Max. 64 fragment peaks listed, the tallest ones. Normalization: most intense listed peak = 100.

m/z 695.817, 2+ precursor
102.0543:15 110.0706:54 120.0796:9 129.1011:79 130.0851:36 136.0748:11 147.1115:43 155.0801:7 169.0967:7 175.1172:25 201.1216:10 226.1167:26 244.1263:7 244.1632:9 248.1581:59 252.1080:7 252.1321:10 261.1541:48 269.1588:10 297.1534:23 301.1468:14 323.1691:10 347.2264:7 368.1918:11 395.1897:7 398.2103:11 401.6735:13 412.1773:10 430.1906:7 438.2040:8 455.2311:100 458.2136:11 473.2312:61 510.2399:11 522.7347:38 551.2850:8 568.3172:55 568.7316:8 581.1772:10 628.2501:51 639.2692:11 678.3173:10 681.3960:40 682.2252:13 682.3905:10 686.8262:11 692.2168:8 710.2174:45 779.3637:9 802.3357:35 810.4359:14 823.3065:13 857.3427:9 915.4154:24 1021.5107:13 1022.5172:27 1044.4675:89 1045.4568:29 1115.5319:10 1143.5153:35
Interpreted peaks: imm(E) (102.0543) | imm(H) (110.0706) | y1-H2O (129.1011) | y1-NH3 (130.0851) | y1 (147.1115) | b2-NH3 (169.0967) | y2-NH3 (244.1263) | y2 (261.1541) | b3 (301.1468) | y3 (398.2103) | b4-H2O (412.1773) | b4 (430.1906) | y4-NH3 (438.2040) | y4 (455.2311) | y5-NH3 (551.2850) | y5 (568.3172) | b5 (581.1772) | y6 (681.3960) | a6 (682.2252) | b6-H2O (692.2168) | b6 (710.2174) | y7 (810.4359) | b7 (823.3065)
Proposed peptide: KGDEC[Trioxidation]ELLGHNK (90%)
Chemical formula: C55H91N17O23S; Share of listed intensity explained: 46%; Backbone bonds with an ion: 9 of 11; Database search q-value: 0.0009; Protein match: Elongation factor Tu, mitochondrial (Tufm, Q8BFR5); Residues: 286-297; Precursor neutral mass: 1389.619 Da

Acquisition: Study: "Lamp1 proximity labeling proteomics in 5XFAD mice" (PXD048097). The sample was taken from Mus musculus. Protein digestion was performed with trypsin. MS/MS on Q Exactive, fragmentation by HCD.